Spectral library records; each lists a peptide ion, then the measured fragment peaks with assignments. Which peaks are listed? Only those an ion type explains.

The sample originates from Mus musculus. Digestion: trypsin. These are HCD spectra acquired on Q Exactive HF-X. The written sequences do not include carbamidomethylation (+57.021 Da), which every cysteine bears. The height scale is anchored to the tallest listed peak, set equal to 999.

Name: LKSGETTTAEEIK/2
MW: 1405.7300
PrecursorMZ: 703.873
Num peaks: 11
102.056 64 imm E
129.102 999 y1-H2O
147.113 109 y1
242.186 260 b2
260.198 104 y2
329.220 52 b3
647.330 209 y12^2+
892.461 79 y8
1078.525 108 y10
1147.546 146 b11
1165.558 615 y11
Probability: 99%